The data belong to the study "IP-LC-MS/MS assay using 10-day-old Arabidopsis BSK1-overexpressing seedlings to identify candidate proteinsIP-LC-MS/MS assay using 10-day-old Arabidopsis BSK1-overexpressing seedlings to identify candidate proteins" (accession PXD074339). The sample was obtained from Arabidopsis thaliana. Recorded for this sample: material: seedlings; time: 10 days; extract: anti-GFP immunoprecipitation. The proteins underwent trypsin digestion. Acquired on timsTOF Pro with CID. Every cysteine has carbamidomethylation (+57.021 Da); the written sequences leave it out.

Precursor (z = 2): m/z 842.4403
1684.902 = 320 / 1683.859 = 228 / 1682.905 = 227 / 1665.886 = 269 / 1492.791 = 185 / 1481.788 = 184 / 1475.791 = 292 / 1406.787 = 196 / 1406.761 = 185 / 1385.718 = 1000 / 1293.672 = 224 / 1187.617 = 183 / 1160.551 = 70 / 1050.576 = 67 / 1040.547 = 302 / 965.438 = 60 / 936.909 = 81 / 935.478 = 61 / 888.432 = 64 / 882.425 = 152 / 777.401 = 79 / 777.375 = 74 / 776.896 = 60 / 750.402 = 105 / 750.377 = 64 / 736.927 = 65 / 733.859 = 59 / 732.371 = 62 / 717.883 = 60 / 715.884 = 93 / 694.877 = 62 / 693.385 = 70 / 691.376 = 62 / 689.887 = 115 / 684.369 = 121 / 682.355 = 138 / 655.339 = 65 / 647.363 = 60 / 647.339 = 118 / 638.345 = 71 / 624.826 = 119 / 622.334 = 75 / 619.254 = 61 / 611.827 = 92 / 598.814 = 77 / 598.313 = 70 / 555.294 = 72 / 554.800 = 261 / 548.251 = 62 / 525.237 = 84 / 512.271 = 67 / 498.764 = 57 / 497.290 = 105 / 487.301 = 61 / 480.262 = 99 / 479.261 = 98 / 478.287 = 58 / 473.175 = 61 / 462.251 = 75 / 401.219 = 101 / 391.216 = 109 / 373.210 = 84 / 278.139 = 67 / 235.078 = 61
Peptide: LANPTFGDLNHLISAT
Posterior probability: 0.90
Other candidates: nothing close
Chemical formula: C75H118N20O24
Theoretical neutral mass: 1682.8628 Da
Precursor mass error: +1.9 ppm
Intensity explained: 34%
Cleavages seen: 5 of 15
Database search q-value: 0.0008
Termini: one end was not made by the enzyme
Identified fragments: 278.139 (y3) | 373.210 (y4-18) | 479.261 (b5-18) | 647.339 (b12^2) | 694.877 (b13-18^2) | 776.896 (y15-18^2) | 777.401 (y15-18^2+i) | 1040.547 (y10) | 1187.617 (y11) | 1293.672 (b12) | 1385.718 (y13) | 1406.761 (b13) | 1475.791 (b14-18)